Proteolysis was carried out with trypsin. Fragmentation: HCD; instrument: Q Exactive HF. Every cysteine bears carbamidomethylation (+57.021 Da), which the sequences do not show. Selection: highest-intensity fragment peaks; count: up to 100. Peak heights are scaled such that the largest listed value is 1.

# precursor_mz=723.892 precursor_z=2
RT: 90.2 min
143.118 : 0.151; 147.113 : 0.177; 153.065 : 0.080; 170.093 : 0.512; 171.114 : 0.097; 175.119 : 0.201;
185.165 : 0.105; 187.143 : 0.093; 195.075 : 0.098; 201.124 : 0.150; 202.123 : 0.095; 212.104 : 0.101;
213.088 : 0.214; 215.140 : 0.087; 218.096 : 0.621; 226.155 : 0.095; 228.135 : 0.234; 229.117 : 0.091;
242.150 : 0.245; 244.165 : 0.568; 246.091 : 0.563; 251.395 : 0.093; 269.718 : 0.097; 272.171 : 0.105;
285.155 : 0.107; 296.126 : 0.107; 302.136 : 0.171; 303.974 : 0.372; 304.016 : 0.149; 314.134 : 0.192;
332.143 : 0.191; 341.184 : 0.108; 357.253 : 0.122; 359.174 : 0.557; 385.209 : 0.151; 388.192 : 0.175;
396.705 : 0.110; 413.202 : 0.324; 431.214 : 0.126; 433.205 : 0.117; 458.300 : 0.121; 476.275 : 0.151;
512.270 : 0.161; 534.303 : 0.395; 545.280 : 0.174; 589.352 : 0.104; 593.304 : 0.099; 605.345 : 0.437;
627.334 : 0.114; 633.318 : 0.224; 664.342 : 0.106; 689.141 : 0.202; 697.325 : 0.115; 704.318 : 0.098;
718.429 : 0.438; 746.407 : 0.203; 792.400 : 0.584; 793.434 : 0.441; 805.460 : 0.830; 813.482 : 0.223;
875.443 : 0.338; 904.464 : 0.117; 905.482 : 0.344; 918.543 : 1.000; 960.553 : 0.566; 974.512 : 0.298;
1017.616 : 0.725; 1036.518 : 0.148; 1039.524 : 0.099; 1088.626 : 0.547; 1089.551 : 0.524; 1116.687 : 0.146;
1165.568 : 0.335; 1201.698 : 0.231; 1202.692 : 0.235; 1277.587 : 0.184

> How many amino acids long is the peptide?
Number of residues: 12.

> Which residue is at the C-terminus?
That is lysine (K).

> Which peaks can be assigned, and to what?
y1 = 147.113 | y2 = 244.165 | y3 = 357.253 | y4 = 458.300 | y7 = 813.482 | y8 = 960.553 | y9 = 1088.626 | y10 = 1201.698 | b2 = 246.091 | b3 = 359.174 | y2-H2O = 226.155 | a2 = 218.096 | y10 iso1 = 1202.692

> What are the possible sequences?
NMLQFNLQTLPK
Estimated confidence: firm
Alternatives: none in contention
Further peaks fit a co-eluting peptide: VAGMDVELTVEER (2+), giving b2 = 171.114 | y1 = 175.119 | b3 = 228.135 | y3 = 433.205 | y5 = 633.318 | y6 = 746.407 | y7 = 875.443 | y8 = 974.512 | y9 = 1089.551